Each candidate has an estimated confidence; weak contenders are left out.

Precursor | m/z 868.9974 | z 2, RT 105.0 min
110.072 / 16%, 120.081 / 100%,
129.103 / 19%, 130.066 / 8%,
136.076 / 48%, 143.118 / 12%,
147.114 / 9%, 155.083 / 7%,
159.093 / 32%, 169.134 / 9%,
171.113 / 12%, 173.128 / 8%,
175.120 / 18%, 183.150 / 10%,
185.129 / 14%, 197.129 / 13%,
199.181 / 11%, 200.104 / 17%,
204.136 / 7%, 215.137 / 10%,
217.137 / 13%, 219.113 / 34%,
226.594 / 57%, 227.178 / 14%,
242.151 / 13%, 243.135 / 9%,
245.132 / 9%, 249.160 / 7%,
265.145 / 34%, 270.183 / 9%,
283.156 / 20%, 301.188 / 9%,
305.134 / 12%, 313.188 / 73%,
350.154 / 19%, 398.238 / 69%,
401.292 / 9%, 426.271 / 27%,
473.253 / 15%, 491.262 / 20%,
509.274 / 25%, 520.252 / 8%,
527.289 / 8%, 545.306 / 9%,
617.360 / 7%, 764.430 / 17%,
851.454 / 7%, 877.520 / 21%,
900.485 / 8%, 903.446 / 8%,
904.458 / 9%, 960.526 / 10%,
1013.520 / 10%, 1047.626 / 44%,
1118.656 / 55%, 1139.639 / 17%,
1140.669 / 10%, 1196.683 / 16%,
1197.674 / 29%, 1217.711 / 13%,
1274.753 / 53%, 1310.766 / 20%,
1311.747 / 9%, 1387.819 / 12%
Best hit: FAMLGVAGILFTDLLR 0.99
Modified residues: none; Theoretical neutral mass: 1735.9695 Da; Share of listed intensity explained: 34%; Observed mass: 1735.980 Da; Order not shown by the fragments: F1-A2, G8-I9, T12-D13
Fragment assignments:
110.072 / 16% (?), 120.081 / 100% (Imm-F),
129.103 / 19% (?), 130.066 / 8% (?),
136.076 / 48% (?), 143.118 / 12% (?),
147.114 / 9% (?), 155.083 / 7% (?),
159.093 / 32% (?), 169.134 / 9% (?),
171.113 / 12% (?), 173.128 / 8% (?),
175.120 / 18% (y(1)), 183.150 / 10% (?),
185.129 / 14% (?), 197.129 / 13% (?),
199.181 / 11% (?), 200.104 / 17% (?),
204.136 / 7% (?), 215.137 / 10% (?),
217.137 / 13% (?), 219.113 / 34% (b(2)),
226.594 / 57% (?), 227.178 / 14% (?),
242.151 / 13% (AGI internal), 243.135 / 9% (?),
245.132 / 9% (?), 249.160 / 7% (?),
265.145 / 34% (?), 270.183 / 9% (LGV internal),
283.156 / 20% (?), 301.188 / 9% (?),
305.134 / 12% (?), 313.188 / 73% (?),
350.154 / 19% (b(3)), 398.238 / 69% (?),
401.292 / 9% (y(3)), 426.271 / 27% (?),
473.253 / 15% (?), 491.262 / 20% (?),
509.274 / 25% (?), 520.252 / 8% (b(5)),
527.289 / 8% (?), 545.306 / 9% (?),
617.360 / 7% (y(5)), 764.430 / 17% (y(6)),
851.454 / 7% (?), 877.520 / 21% (y(7)),
900.485 / 8% (?), 903.446 / 8% (?),
904.458 / 9% (?), 960.526 / 10% (?),
1013.520 / 10% (?), 1047.626 / 44% (y(9)),
1118.656 / 55% (y(10)), 1139.639 / 17% (?),
1140.669 / 10% (?), 1196.683 / 16% (?),
1197.674 / 29% (?), 1217.711 / 13% (y(11)),
1274.753 / 53% (y(12)), 1310.766 / 20% (?),
1311.747 / 9% (?), 1387.819 / 12% (y(13))
Probable second peptide in the scan: IAQIIGPVLDVAFPPGK (2+), giving 147.114 = y(1), 185.129 = b(2), 204.136 = y(2), 301.188 = y(3), 313.188 = b(3), 398.238 = y(4), 426.271 = b(4), 545.306 = y(5)

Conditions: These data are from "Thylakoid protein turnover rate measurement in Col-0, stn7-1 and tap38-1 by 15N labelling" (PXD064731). The sample was obtained from Arabidopsis thaliana. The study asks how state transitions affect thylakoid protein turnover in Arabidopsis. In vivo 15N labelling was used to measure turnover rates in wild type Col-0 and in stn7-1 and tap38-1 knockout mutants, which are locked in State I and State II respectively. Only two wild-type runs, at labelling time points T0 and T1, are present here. Recorded for this sample: strain: Col-0; genotype: wild type; treatment: 15N metabolic labelling. Proteins were digested with trypsin. Instrument: Orbitrap Exploris 240; fragmentation: HCD.